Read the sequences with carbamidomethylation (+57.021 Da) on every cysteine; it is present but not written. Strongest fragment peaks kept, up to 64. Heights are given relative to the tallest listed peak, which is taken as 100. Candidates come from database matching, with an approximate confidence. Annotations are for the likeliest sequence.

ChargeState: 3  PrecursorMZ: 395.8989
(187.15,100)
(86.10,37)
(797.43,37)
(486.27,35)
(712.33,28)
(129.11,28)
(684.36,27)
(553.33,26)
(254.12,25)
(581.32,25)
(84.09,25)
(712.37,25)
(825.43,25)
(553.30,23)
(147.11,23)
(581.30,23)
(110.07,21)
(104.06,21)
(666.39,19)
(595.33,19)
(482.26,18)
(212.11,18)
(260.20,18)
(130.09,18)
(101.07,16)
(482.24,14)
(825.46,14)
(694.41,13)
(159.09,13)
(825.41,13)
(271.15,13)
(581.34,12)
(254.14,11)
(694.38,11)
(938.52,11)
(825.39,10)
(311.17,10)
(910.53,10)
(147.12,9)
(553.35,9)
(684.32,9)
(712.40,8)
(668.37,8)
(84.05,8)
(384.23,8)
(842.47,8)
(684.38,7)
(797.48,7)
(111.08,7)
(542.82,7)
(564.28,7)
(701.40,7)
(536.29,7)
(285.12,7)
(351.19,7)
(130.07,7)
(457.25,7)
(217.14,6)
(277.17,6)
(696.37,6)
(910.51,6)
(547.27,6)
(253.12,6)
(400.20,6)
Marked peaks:
147.11 → y1 +K
260.20 → y2 +I
701.40 → y6
486.27 → y8++ +NR
542.82 → y9++ +L
696.37 → b6
684.38 → y6-NH3
311.17 → b3-H2O
Plausible peptides:
1. TLNRPNVMIK	fairly high, 90%
Modified residues: none
Elemental formula: C51H92N16O14S
Precursor error: +4.1 ppm
Backbone bonds with an ion: 6 of 9
From protein: Transaldolase (tal, P56108)
Neutral mass: 1184.675 Da

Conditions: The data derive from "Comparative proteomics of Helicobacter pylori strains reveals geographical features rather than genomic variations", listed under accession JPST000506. Enzyme used for proteolysis: trypsin.